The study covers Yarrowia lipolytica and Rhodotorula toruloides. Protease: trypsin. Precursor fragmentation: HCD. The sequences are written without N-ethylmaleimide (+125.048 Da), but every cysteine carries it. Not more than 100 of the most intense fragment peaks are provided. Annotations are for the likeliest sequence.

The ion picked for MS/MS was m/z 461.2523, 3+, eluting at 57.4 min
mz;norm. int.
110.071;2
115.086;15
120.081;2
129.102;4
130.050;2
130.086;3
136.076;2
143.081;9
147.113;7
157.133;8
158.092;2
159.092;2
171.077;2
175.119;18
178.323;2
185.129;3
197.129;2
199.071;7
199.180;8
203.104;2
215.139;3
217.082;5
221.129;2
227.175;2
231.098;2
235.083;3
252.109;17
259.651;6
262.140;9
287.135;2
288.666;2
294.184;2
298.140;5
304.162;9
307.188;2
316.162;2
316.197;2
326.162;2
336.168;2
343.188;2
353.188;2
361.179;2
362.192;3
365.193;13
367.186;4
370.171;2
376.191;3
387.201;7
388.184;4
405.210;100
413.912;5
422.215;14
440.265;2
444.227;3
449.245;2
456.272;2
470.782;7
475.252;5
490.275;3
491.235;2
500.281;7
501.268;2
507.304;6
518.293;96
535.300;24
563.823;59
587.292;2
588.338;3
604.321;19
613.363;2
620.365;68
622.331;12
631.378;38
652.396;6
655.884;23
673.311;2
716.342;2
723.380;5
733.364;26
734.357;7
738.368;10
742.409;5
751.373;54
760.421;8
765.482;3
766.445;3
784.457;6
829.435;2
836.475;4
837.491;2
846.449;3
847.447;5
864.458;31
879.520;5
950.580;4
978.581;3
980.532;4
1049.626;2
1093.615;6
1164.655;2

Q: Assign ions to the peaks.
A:
| m/z | ion |
|---|---|
| 110.071 | immonium H |
| 158.092 | y1-NH3 |
| 175.119 | y1 |
| 197.129 | internal IT-H2O |
| 199.071 | internal SE-H2O |
| 199.180 | internal LI-CO |
| 203.104 | internal TE-CO |
| 215.139 | internal IT |
| 217.082 | internal SE |
| 227.175 | internal LI |
| 231.098 | internal TE |
| 235.083 | b2-NH3 |
| 252.109 | b2 |
| 259.651 | y4++ |
| 287.135 | y2-NH3 |
| 304.162 | y2 |
| 307.188 | y5-H2O++ |
| 365.193 | b3 |
| 367.186 | b7-H2O++ |
| 376.191 | b7++ |
| 387.201 | y3-H2O |
| 388.184 | y3-NH3 |
| 405.210 | y3 |
| 422.215 | b4 |
| 500.281 | y4-H2O |
| 501.268 | y4-NH3 |
| 507.304 | a5 |
| 518.293 | y4 |
| 535.300 | b5 |
| 604.321 | b11++ |
| 613.363 | y5-H2O |
| 622.331 | b6 |
| 631.378 | y5 |
| 723.380 | a7 |
| 733.364 | b7-H2O |
| 742.409 | y6-H2O |
| 751.373 | b7 |
| 760.421 | y6 |
| 829.435 | y7-H2O |
| 846.449 | b8-H2O |
| 847.447 | y7 |
| 864.458 | b8 |

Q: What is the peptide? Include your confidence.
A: NHLGLSELITER
Chance of being right: 99%
Lower-ranked matches: none close

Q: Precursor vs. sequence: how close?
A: Calculated m/z 461.2527 implies an error of -0.8 ppm.